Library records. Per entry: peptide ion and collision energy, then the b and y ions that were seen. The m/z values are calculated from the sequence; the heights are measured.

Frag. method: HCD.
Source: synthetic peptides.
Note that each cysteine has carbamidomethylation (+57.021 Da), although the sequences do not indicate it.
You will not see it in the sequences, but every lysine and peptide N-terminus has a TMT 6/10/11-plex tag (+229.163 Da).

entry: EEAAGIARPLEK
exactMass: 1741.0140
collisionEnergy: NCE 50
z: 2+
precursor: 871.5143
mz: [359.213, 376.276, 488.255, 505.318, 514.290, 559.292, 618.402, 630.330, 687.351, 715.455, 800.435, 871.472, 1027.573, 1254.773, 1383.816]
intensity: [71, 33, 93, 18, 2, 57, 7, 53, 100, 34, 31, 13, 3, 3, 3]
ion: ["b1", "y1", "b2", "y2", "b8 2+", "b3", "y3", "b4", "b5", "y4", "b6", "b7", "b8", "y10", "y11"]

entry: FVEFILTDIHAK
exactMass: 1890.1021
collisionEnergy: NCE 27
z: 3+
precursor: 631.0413
mz: [292.690, 349.232, 376.276, 377.239, 406.745, 447.313, 457.269, 476.307, 513.811, 584.372, 605.350, 643.887, 697.456, 708.408, 722.906, 752.418, 757.943, 758.424, 812.483, 865.502, 913.530, 978.586, 1026.615, 1079.634, 1194.661, 1307.745]
intensity: [100, 85, 42, 2, 15, 100, 20, 3, 9, 86, 10, 4, 9, 2, 57, 23, 5, 28, 11, 35, 10, 17, 3, 5, 36, 16]
ion: ["y3 2+", "y4 2+", "y1", "b1", "y5 2+", "y2", "y6 2+", "b2", "y7 2+", "y3", "b3", "y9 2+", "y4", "y10 2+", "b10 2+", "b4", "y11 2+", "b11 2+", "y5", "b5", "y6", "b6", "y7", "b7", "b8", "b9"]

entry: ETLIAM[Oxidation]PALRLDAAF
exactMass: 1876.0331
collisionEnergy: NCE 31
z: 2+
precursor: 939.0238
mz: [166.086, 237.123, 359.213, 460.260, 573.345, 671.392, 686.429, 692.373, 727.934, 757.466, 785.447, 805.457, 820.966, 856.484, 876.494, 904.501, 973.547, 1072.591, 1120.582, 1185.675, 1191.619, 1304.703, 1417.787, 1454.860, 1518.835]
intensity: [2, 4, 57, 35, 65, 12, 71, 6, 6, 47, 100, 6, 20, 43, 4, 39, 51, 4, 10, 4, 22, 8, 4, 14, 8]
ion: ["y1", "y2", "b1", "b2", "b3", "b10 2+", "b4", "y6", "b11 2+", "b5", "b12 2+", "y7", "b13 2+", "b14 2+", "y8", "b6", "y9", "b8", "y10", "b9", "y11", "y12", "y13", "b11", "y14"]

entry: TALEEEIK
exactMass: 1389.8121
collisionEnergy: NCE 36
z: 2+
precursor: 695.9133
mz: [331.218, 376.276, 402.255, 489.360, 515.339, 618.402, 644.382, 747.445, 773.424, 876.488, 902.467, 989.572, 1015.551, 1060.609]
intensity: [66, 100, 78, 63, 52, 41, 59, 47, 42, 44, 75, 28, 32, 38]
ion: ["b1", "y1", "b2", "y2", "b3", "y3", "b4", "y4", "b5", "y5", "b6", "y6", "b7", "y7"]

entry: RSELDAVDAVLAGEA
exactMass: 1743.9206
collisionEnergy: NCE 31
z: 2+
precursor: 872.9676
mz: [219.098, 276.119, 347.156, 386.271, 460.240, 500.785, 558.298, 559.309, 593.817, 602.346, 643.351, 699.893, 715.430, 735.412, 763.922, 828.444, 830.457, 901.494, 1000.562, 1115.589, 1186.627, 1285.695, 1398.779, 1469.816]
intensity: [3, 5, 5, 1, 6, 5, 67, 1, 94, 2, 100, 54, 1, 25, 15, 16, 10, 2, 3, 7, 8, 11, 4, 1]
ion: ["y2", "y3", "y4", "b1", "y5", "b7 2+", "b8 2+", "y6", "b9 2+", "b3", "b10 2+", "b11 2+", "b4", "b12 2+", "b13 2+", "b14 2+", "b5", "b6", "b7", "b8", "b9", "b10", "b11", "b12"]

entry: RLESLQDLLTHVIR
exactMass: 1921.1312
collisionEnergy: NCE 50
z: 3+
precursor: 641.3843
mz: [175.119, 193.639, 194.139, 250.181, 262.669, 288.203, 313.193, 314.703, 358.219, 386.271, 387.271, 414.761, 478.790, 499.355, 524.330, 536.303, 592.845, 625.378, 628.398, 649.388, 715.430, 738.462, 828.514, 851.546, 956.573, 966.573, 1071.600, 1094.632, 1184.684]
intensity: [64, 14, 1, 1, 9, 18, 2, 27, 24, 16, 26, 7, 19, 5, 19, 100, 9, 22, 11, 2, 11, 12, 9, 11, 5, 6, 32, 2, 4]
ion: ["y1", "b1 2+", "y3 2+", "b2 2+", "y4 2+", "y2", "y5 2+", "b3 2+", "b4 2+", "b1", "y3", "b5 2+", "b6 2+", "b2", "y4", "b7 2+", "b8 2+", "y5", "b3", "b9 2+", "b4", "y6", "b5", "y7", "b6", "y8", "b7", "y9", "b8"]

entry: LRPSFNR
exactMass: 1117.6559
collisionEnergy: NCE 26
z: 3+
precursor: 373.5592
mz: [175.119, 250.181, 289.162, 310.661, 342.224, 343.254, 388.712, 415.758, 436.230, 472.779, 523.262, 620.315]
intensity: [77, 100, 16, 37, 20, 28, 9, 20, 39, 45, 42, 87]
ion: ["y1", "b2 2+", "y2", "y5 2+", "b4 2+", "b1", "y6 2+", "b5 2+", "y3", "b6 2+", "y4", "y5"]

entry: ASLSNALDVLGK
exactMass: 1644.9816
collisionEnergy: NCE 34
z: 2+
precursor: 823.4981
mz: [301.207, 376.276, 388.239, 433.297, 501.323, 546.381, 588.355, 645.450, 702.398, 760.477, 773.435, 873.561, 886.520, 944.598, 1001.547, 1058.641, 1100.615, 1145.673, 1213.699, 1258.757, 1270.720, 1345.789]
intensity: [59, 38, 49, 100, 45, 57, 26, 78, 24, 28, 29, 18, 17, 12, 53, 10, 20, 18, 15, 6, 4, 9]
ion: ["b1", "y1", "b2", "y2", "b3", "y3", "b4", "y4", "b5", "y5", "b6", "y6", "b7", "y7", "b8", "y8", "b9", "y9", "b10", "y10", "b11", "y11"]

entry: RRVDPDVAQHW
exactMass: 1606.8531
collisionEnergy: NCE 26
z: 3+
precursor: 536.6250
mz: [205.097, 271.690, 342.156, 378.738, 484.777, 541.252, 569.830, 633.859, 640.320, 702.389, 756.468, 852.400]
intensity: [4, 1, 7, 100, 9, 1, 5, 47, 4, 22, 4, 38]
ion: ["y1", "b2 2+", "y2", "b4 2+", "b6 2+", "y4", "b8 2+", "b9 2+", "y5", "b10 2+", "b4", "y7"]

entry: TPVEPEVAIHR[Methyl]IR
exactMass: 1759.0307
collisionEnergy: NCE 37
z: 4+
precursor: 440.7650
mz: [175.119, 288.203, 298.193, 331.218, 354.735, 368.893, 390.254, 428.271, 439.788, 504.309, 527.339, 552.835, 595.379, 617.357, 656.382, 708.463, 779.500, 878.568]
intensity: [16, 6, 3, 100, 4, 11, 16, 4, 40, 37, 61, 82, 4, 6, 16, 2, 3, 1]
ion: ["y1", "y2", "y4 2+", "b1", "y5 2+", "y9 3+", "y6 2+", "b2", "y7 2+", "y8 2+", "b3", "y9 2+", "y4", "y10 2+", "b4", "y5", "y6", "y7"]

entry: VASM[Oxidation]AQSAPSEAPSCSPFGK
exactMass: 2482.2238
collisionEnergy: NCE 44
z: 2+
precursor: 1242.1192
mz: [329.239, 376.276, 400.276, 433.297, 487.308, 580.366, 634.343, 677.418, 705.380, 764.450, 833.439, 920.471, 924.481, 991.508, 1011.513, 1108.566, 1179.603, 1308.646, 1395.678, 1492.730]
intensity: [97, 33, 71, 59, 82, 14, 12, 100, 7, 30, 9, 6, 11, 4, 9, 40, 12, 3, 1, 6]
ion: ["b1", "y1", "b2", "y2", "b3", "y3", "b4", "y4", "b5", "y5", "b6", "b7", "y6", "b8", "y7", "y8", "y9", "y10", "y11", "y12"]

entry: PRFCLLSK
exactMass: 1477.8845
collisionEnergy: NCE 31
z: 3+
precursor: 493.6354
mz: [232.158, 242.166, 288.700, 315.700, 376.276, 395.715, 452.257, 463.308, 508.799, 552.315, 576.392, 630.393, 689.476, 849.507, 903.507, 996.575, 1016.591]
intensity: [2, 10, 4, 6, 40, 15, 20, 100, 25, 12, 36, 5, 11, 3, 5, 3, 7]
ion: ["y2 2+", "b2 2+", "y3 2+", "b3 2+", "y1", "b4 2+", "b5 2+", "y2", "b6 2+", "b7 2+", "y3", "b3", "y4", "y5", "b5", "y6", "b6"]